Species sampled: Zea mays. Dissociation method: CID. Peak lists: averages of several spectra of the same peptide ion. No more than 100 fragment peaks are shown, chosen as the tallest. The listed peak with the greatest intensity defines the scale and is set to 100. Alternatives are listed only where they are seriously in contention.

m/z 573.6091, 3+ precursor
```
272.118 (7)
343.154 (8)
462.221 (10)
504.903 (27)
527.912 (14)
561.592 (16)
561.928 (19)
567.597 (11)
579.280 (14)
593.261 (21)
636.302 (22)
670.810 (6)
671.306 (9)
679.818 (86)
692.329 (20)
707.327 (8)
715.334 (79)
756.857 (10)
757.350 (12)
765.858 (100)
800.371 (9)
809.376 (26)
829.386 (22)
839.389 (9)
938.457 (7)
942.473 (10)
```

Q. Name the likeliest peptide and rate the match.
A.
#1 TSTASNSQLHVMSNNK - 99%

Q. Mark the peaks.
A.
b3-H2O: 272.118
b4-H2O: 343.154
y4: 462.221
parent-H2O+++: 567.597
y10++: 579.280
y5: 593.261
y11++: 636.302
y12-H2O++: 670.810
y12-NH3++: 671.306
y12++: 679.818
y6: 692.329
y13++: 715.334
y14-H2O++: 756.857
y14-NH3++: 757.350
y14++: 765.858
y15-H2O++: 800.371
y15++: 809.376
y7: 829.386
y8: 942.473

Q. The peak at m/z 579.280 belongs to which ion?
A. m/z 579.280 represents y10++, namely the last 10 residues (SQLHVMSNNK), charge 2+.

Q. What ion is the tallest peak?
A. The identity of the m/z 765.858 peak is y14++: the last 14 residues (TASNSQLHVMSNNK), charge 2+.

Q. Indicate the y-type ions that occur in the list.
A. y4, y5, y6, y7, y8, y10, y11, y12, y13, y14 and y15.